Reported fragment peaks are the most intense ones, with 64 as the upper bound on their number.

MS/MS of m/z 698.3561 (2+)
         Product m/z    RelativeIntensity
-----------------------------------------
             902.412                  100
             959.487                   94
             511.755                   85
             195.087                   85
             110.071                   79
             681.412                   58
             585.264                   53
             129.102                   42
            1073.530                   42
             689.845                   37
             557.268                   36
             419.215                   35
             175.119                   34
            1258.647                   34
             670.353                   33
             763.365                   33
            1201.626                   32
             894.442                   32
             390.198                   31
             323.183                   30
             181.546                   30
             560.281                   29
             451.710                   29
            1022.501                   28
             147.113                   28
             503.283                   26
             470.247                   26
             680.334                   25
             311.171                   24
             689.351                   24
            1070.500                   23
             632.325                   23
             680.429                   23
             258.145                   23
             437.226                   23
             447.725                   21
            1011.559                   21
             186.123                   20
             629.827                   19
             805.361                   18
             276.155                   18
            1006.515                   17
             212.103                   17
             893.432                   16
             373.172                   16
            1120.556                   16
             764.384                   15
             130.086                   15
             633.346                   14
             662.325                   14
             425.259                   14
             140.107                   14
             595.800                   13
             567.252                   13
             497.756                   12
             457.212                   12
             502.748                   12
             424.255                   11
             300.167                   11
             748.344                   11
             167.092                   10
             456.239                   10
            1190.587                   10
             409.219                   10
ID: HGKNPVMELNEK, 99%
Species: Homo sapiens | Precursor neutral mass: 1394.698 Da | Order not shown by the fragments: P5-V6
Interpreted peaks:
  110.071 imm H
  129.102 y1-H2O
  130.086 y1-NH3
  147.113 y1
  167.092 a2
  186.123 int GK
  195.087 b2
  212.103 int NP
  258.145 y2-H2O
  276.155 y2
  300.167 int GKN
  311.171 int NPV
  323.183 b3
  373.172 y3-NH3
  390.198 y3
  419.215 b4-H2O
  437.226 b4
  457.212 int PVME
  503.283 y4
  629.827 y11^2
  632.325 y5
  633.346 b6
  689.351 p-H2O^2
  689.845 p-NH3^2
  763.365 y6
  764.384 b7
  893.432 b8
  959.487 y8
  1006.515 b9
  1073.530 y9
  1120.556 b10
  1201.626 y10
  1258.647 y11

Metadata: Species in the dataset: Escherichia coli and Homo sapiens. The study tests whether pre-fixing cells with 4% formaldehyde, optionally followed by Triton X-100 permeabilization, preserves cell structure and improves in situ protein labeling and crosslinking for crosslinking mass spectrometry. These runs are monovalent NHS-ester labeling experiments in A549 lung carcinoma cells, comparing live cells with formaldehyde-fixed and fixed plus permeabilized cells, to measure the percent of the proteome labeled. Conditions of this sample: strain: A549; material: cells; treatment: no fixation; dose: 1 mM labeling reagent; time: 30 min labeling; medium: Ham's F-12K with 10% FBS. Proteolysis was carried out with trypsin. Measured on Orbitrap Eclipse (HCD).